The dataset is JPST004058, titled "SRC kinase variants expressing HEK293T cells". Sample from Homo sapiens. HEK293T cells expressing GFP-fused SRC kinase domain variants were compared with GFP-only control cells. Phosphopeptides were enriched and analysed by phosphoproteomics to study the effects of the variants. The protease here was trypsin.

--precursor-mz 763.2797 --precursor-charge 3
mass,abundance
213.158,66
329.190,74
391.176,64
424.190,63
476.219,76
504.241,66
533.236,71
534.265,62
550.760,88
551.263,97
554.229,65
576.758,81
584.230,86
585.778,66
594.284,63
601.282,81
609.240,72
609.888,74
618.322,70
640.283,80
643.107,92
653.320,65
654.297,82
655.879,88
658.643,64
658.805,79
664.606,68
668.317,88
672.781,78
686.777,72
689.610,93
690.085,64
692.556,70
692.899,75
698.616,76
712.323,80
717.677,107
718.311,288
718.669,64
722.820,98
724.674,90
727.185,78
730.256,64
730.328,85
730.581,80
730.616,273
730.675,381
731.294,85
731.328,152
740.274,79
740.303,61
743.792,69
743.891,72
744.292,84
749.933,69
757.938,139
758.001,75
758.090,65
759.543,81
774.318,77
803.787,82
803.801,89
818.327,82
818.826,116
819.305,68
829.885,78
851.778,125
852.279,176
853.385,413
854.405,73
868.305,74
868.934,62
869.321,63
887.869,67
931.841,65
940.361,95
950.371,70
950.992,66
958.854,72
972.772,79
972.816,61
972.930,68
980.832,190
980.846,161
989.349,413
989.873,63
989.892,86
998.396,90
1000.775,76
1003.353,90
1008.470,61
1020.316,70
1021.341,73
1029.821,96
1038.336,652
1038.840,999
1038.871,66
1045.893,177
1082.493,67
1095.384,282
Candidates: {"VLDEEGS[Phospho]EREFDEDS[Phospho]DEK": 0.90}
Modifications: phosphorylation on S7 and phosphorylation on S15
Calculated mass: 2286.8090 Da
Precursor error: +3.6 ppm
Explained intensity: 33%
Bonds covered: 6 of 17
From protein: 17S U2 SnRNP complex component HTATSF1 (HTATSF1, O43719)
Observed mass: 2286.817 Da
Ion assignments: 213.158: b2+ | 391.176: y3+ | 692.556: y16+++ | 712.323: b7-H3PO4+ | 730.256: y17+++ | 730.616: precursor-H3PO4+++ | 743.792: b12++ | 744.292: b12++ 13C | 819.305: y7-H3PO4+ | 851.778: y13++ | 852.279: y13++ 13C | 931.841: y15-H3PO4++ | 980.832: y15++ | 989.349: y16-H3PO4++ | 1029.821: y16-NH3++ | 1038.336: y16++ | 1038.840: y16++ 13C | 1045.893: y17-H3PO4++